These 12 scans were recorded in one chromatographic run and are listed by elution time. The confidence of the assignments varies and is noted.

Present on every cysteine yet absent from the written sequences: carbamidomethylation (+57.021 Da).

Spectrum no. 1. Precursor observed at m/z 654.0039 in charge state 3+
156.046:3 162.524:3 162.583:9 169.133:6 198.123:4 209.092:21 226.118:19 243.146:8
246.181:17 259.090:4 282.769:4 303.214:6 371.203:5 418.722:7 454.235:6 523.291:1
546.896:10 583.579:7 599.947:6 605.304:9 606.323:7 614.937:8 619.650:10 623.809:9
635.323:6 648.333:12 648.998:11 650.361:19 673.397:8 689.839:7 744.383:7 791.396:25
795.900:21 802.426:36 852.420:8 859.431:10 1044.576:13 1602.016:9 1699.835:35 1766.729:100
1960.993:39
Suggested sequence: NKQTLESDNKELANEVK (fairly confident)
Molecular formula: C81H138N24O32
Error: -0.5 ppm
Observed mass: 1958.990 Da
Assigned peaks:
b2-NH3	226.118
b2	243.146
y2	246.181
b3	371.203
b4-H2O	454.235
y11++	623.809
parent-NH3+++	648.333
y6	673.397
y7	802.426
y15++	859.431
y9	1044.576
y15-H2O	1699.835

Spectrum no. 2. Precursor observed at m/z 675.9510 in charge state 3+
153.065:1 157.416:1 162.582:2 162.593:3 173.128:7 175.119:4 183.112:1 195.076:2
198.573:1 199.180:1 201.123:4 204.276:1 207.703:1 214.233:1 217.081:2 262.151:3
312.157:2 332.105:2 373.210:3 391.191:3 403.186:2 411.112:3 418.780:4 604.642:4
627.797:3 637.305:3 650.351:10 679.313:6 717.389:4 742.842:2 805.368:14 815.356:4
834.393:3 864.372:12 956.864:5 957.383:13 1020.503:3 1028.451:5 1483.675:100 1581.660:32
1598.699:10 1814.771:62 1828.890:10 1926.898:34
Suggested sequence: ISEDPSRDGPS(+79.97)PSTEESR (fairly confident)
Molecular formula: C77H125N24O38P
Error: -0.6 ppm
Observed mass: 2024.831 Da
Assigned peaks:
a2	173.128
y1	175.119
b2-H2O	183.112
b2	201.123
int(SE)	217.081
y2	262.151
b3-H2O	312.157
y3	391.191
y7++	403.186
y7	805.368
y16-H3PO4++	864.372
y17++	956.864
y10-H3PO4	1028.451
y14-H3PO4	1483.675
y14	1581.660
y15-H3PO4	1598.699
y17-H3PO4	1814.771

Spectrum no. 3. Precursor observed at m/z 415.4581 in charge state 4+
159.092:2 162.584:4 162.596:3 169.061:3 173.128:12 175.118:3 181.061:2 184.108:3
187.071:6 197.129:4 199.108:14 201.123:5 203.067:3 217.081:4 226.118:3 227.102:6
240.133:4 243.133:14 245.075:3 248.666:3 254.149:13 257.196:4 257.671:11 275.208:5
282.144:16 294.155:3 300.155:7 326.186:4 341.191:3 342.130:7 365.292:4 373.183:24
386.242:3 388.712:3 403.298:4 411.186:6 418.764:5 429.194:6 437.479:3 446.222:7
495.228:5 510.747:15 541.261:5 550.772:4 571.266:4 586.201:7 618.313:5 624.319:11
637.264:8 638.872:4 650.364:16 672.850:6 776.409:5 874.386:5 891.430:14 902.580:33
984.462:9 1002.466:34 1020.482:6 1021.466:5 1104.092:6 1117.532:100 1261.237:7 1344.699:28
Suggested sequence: EGLELPEDEDEKKK (confident)
Molecular formula: C70H115N17O29
Error: -0.8 ppm
Observed mass: 1657.803 Da
Assigned peaks:
b2-H2O	169.061
b2	187.071
int(PE-CO)	199.108
int(ED-CO)	217.081
int(PE)	227.102
int(LE)	243.133
int(ED)	245.075
y2-H2O	257.196
y4-H2O++	257.671
y2	275.208
b3-H2O	282.144
b3	300.155
int(PED)	342.130
y9+++	373.183
int(EKK)	386.242
y6++	388.712
y3	403.298
b4-H2O	411.186
b4	429.194
y7++	446.222
y8++	510.747
int(PEDED)	586.201
y6	776.409
y7	891.430
y8-H2O	1002.466
y8	1020.482
y9	1117.532

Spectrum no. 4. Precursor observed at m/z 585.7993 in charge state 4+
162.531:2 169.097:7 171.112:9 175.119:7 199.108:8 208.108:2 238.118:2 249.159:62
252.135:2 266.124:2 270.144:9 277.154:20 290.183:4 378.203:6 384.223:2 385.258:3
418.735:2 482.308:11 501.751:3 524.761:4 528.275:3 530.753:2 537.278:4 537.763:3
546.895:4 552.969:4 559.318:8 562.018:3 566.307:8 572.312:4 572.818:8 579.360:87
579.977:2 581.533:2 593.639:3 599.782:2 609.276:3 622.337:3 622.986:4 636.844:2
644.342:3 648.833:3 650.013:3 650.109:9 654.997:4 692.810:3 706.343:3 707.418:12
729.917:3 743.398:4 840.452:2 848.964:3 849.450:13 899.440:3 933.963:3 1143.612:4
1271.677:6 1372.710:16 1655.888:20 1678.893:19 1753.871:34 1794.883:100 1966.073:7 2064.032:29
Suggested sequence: YITPAPSAKTS(+79.97)PTTHQPPPIR (leaning) or YITPAPSAKT(+79.97)SPTTHQPPPIR (doubtful)
Positional isomers that this scan does not fully resolve.
Observed mass: 2339.168 Da
Assigned peaks (best match):
int(PA)	169.097
int(TP-CO)	171.112
y1	175.119
int(TP)	199.108
a2	249.159
int(TPA-H2O)	252.135
int(HQ)	266.124
int(TPA)	270.144
b2	277.154
y5++	290.183
b3	378.203
int(PSAK)	384.223
y3	385.258
y4	482.308
b5-H2O	528.275
y10++	572.312
y5	579.360
parent-NH3++++	581.533
y18+++	654.997
y12++	706.343
y6	707.418
y16-H3PO4++	848.964
y10	1143.612
y16	1794.883
y19-H3PO4	1966.073
y19	2064.032

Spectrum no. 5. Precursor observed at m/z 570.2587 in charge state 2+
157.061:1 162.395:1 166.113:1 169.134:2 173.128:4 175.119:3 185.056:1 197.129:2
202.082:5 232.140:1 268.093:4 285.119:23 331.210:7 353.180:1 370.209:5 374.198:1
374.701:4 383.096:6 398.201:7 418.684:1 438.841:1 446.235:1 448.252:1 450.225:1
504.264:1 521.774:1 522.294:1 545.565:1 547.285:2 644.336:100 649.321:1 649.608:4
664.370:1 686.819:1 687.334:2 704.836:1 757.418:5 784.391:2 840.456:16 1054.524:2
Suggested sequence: SNT(+79.97)LPTDVGR (confident)
Molecular formula: C43H75N14O20P
Error: +0.8 ppm
Observed mass: 1138.503 Da
Assigned peaks:
y1	175.119
b2-NH3	185.056
b2	202.082
y2	232.140
b3-H3PO4	285.119
y3	331.210
y7-H2O++	370.209
b3	383.096
b4-H3PO4	398.201
y4	446.235
y5	547.285
y6	644.336
y7	757.418
y8-H3PO4	840.456

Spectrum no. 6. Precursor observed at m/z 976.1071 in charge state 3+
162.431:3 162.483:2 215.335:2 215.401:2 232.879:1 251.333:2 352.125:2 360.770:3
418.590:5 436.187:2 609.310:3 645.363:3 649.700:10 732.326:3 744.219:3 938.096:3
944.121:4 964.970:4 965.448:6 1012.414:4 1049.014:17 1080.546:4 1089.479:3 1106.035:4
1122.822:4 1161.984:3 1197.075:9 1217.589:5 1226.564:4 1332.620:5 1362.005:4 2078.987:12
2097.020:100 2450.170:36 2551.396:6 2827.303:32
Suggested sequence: YSQGGGS(+79.97)LPAGSTTHLDHYGNTGTGGVVR (leaning) or YS(+79.97)QGGGSLPAGSTTHLDHYGNTGTGGVVR (doubtful)
Positional isomers that this scan does not fully resolve.
Observed mass: 2925.299 Da
Assigned peaks (best match):
b4	436.187
y12++	609.310
y7	645.363
b8-H3PO4	732.326
y19++	964.970
y21++	1049.014
y11	1080.546
y25-H3PO4++	1197.075
y12	1217.589
y13	1332.620
y21-H2O	2078.987
y21	2097.020
y26-H3PO4	2450.170

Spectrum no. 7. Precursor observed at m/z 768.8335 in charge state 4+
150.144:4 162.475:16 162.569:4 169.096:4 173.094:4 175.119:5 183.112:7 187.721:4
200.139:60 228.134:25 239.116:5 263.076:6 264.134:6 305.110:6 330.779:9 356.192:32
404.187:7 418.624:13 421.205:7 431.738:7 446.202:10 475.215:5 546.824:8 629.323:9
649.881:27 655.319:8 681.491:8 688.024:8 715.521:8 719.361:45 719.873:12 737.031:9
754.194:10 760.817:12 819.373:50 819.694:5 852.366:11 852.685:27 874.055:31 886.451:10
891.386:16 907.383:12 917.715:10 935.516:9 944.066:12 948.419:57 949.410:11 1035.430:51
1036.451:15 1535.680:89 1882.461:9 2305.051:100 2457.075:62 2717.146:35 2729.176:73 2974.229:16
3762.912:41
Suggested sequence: NLQY(+79.97)PDDSDDEKKPAQISGPGGFEGGDR (leaning) or NLQYPDDS(+79.97)DDEKKPAQISGPGGFEGGDR (doubtful)
Positional isomers that this scan does not fully resolve.
Observed mass: 3071.305 Da
Assigned peaks (best match):
y1	175.119
a2	200.139
b2	228.134
b3	356.192
y4	404.187
y9++	446.202
y9	891.386
y10	948.419
y11	1035.430
y24-NH3	2457.075
y25	2717.146

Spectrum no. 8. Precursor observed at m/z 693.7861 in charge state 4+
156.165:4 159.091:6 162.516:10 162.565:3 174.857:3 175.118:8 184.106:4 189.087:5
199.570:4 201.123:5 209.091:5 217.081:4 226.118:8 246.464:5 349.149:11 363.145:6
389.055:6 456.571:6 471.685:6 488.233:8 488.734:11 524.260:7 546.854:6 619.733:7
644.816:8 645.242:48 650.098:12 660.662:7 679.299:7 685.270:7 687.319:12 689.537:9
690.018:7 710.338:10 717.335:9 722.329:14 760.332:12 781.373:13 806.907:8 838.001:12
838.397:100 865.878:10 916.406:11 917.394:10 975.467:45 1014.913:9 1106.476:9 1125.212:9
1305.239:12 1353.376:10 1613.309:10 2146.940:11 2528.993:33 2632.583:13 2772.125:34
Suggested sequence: DKDNDHSENNCASFYHGAWWYR (fairly confident)
Molecular formula: C121H158N36O39S
Error: -2.0 ppm
Observed mass: 2771.115 Da
Assigned peaks:
immonium W	159.091
y1	175.118
int(SE-CO)	189.087
int(SE)	217.081
b2-H2O	226.118
b6++	363.145
y7++	488.233
y3	524.260
y4	710.338
y11++	722.329
y5	781.373
y6	838.397
y20	2528.993
parent	2772.125

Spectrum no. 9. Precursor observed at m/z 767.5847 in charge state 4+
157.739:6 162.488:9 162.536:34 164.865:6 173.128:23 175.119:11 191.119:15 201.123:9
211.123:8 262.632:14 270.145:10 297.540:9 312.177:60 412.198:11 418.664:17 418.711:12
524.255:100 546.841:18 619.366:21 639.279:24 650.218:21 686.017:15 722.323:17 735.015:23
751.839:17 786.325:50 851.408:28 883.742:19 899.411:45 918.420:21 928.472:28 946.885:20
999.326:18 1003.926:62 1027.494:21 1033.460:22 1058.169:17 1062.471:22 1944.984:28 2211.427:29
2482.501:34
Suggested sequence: AFYDS(+79.97)EEERKVEQSNLYIM(+15.99)DPDHR (tentative) or AFYDSEEERKVEQS(+79.97)NLYIM(+15.99)DPDHR (doubtful) or AFY(+79.97)DSEEERKVEQSNLYIM(+15.99)DPDHR (doubtful)
Positional isomers that this scan does not fully resolve.
Observed mass: 3066.310 Da
Assigned peaks (best match):
y1	175.119
a2	191.119
y4++	262.632
y2	312.177
y4	524.255
y5	639.279
y6-CH4SO	722.323
y6	786.325
y7	899.411
b15++	946.885
y8	1062.471

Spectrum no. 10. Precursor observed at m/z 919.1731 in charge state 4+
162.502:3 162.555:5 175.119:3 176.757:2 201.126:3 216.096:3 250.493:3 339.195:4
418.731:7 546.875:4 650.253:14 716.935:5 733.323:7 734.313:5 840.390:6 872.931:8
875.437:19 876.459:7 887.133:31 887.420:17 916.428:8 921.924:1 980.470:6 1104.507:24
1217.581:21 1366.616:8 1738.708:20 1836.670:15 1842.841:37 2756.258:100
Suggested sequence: LSSVSSHDSGFISQDANVYSKPPS(+79.97)PMPSDITSQK (tentative) or LSSVSSHDSGFISQDANVYS(+79.97)KPPSPMPSDITSQK (doubtful)
Positional isomers that this scan does not fully resolve.
Observed mass: 3672.663 Da
Assigned peaks (best match):
b2	201.126
int(SQ)	216.096
y15++	840.390
y16-H3PO4++	872.931
y8	875.437
b18++	916.428
y16++	921.924
b11	1104.507
b12	1217.581
y16	1842.841
y25-H2O	2756.258

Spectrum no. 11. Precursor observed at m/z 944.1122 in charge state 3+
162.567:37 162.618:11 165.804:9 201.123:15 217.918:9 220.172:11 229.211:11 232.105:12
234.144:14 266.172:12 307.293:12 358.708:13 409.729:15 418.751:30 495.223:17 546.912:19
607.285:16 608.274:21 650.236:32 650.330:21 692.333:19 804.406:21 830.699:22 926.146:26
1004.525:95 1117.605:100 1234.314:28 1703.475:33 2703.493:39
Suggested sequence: QTTLADAEQS(+79.97)SVESSVISLLQEAESK (doubtful) or QTT(+79.97)LADAEQSSVESSVISLLQEAESK (doubtful) or QT(+79.97)TLADAEQSSVESSVISLLQEAESK (doubtful) or QTTLADAEQSS(+79.97)VESSVISLLQEAESK (doubtful)
Positional isomers that this scan does not fully resolve.
Observed mass: 2829.315 Da
Assigned peaks (best match):
y2	234.144
y7	804.406
y9	1004.525
y10	1117.605

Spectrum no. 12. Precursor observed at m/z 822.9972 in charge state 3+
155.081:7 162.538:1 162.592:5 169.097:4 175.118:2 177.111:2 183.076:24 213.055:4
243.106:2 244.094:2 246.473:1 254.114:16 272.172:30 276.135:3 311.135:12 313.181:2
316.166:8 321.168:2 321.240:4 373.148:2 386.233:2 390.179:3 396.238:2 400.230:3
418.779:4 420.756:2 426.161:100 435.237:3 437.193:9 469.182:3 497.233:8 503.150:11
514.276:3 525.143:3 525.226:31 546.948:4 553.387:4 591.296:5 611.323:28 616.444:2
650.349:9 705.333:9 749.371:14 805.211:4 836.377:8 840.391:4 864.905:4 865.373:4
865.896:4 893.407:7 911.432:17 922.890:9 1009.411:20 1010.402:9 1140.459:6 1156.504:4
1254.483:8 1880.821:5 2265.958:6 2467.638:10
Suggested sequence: (+42.01)-S(+79.97)AAGDVPAFFQNMGSSS(+79.97)PNQPR (leaning) or (+42.01)-S(+79.97)AAGDVPAFFQNMGSS(+79.97)SPNQPR (doubtful) or (+42.01)-S(+79.97)AAGDVPAFFQNMGS(+79.97)SSPNQPR (doubtful)
Positional isomers that this scan does not fully resolve.
Observed mass: 2465.970 Da
Assigned peaks (best match):
int(PA)	169.097
y1	175.118
b2-H3PO4	183.076
int(AGD)	244.094
b3-H3PO4	254.114
y2	272.172
int(FQ)	276.135
b4-H3PO4	311.135
int(PAF)	316.166
int(FQN)	390.179
y3	400.230
b5-H3PO4	426.161
y4	514.276
b6-H3PO4	525.226
int(PAFFQ)	591.296
y5	611.323
int(PAFFQN)	705.333
b9-H3PO4	840.391
y7	865.373
y9-H3PO4	911.432
y16++	922.890
y9	1009.411
y10	1140.459
y11-H3PO4	1156.504
y11	1254.483

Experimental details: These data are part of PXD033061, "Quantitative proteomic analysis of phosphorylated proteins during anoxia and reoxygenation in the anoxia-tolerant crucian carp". The biological source of the sample is Carassius carassius. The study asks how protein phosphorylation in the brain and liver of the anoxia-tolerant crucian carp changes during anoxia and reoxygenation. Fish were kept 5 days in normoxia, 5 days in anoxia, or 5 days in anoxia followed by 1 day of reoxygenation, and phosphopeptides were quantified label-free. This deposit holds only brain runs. Recorded for this sample: material: brain; extract: phosphopeptides (TiO2 enrichment). Digested with trypsin. These spectra were measured on Q Exactive.